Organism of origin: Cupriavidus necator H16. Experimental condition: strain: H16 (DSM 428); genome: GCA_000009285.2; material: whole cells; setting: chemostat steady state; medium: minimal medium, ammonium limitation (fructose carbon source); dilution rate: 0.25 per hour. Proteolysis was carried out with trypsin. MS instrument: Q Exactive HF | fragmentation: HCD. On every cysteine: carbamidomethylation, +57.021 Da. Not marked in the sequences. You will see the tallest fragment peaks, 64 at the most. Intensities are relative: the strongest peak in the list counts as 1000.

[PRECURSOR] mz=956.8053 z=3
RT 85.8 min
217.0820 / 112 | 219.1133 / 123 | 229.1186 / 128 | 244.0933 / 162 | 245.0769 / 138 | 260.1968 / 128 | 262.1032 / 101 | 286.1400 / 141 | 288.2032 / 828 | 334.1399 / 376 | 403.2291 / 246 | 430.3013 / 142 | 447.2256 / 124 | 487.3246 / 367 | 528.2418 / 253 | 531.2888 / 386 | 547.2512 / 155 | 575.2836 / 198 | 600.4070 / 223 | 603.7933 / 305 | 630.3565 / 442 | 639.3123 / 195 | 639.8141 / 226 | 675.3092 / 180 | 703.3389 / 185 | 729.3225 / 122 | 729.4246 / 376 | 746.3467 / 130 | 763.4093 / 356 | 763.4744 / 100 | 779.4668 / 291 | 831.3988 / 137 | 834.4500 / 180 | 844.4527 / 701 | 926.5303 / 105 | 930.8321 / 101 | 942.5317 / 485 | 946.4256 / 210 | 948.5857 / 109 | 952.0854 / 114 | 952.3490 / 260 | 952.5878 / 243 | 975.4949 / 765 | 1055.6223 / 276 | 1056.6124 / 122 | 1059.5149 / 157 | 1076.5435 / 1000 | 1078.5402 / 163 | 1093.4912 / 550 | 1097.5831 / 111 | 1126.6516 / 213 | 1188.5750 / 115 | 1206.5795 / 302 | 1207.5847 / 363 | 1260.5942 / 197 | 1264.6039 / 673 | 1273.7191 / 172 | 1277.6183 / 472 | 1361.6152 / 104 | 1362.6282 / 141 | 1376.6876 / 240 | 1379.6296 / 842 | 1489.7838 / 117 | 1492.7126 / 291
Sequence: AFDLQQQDFLAVIDGMTMDVVQDIR
P(correct): 99%
Also possible: nothing close
PTMs: none
Elemental formula: C125H198N32O41S2
Monoisotopic mass: 2867.3834 Da
Precursor error: +3.7 ppm
Explained peaks: 1076.54 = y_9 | 1379.63 = y_12 | 288.20 = y_2 | 975.49 = y_8 | 844.45 = y_7 | 1264.60 = y_11 | 1093.49 = b_9 | 1277.62 = b_11 | 630.36 = y_5 | 531.29 = y_4 | 334.14 = b_3 | 729.42 = y_6 | 1207.58 = y_10 | 1206.58 = b_10 | 1492.71 = y_13 | 403.23 = y_3 | 1376.69 = b_12 | 946.43 = b_8 | 575.28 = b_5 | 1260.59 = b_11-NH3 | 703.34 = b_6 | 244.09 = internal-QD | 1059.51 = y_9-NH3 | 1362.63 = y_12-H2O isotope | 286.14 = internal-IDG | 831.40 = b_7 | 229.12 = internal-DL | 447.23 = b_4 | 219.11 = b_2 | 1489.78 = b_13 | 1188.58 = b_10-H2O | 1361.62 = y_12-H2O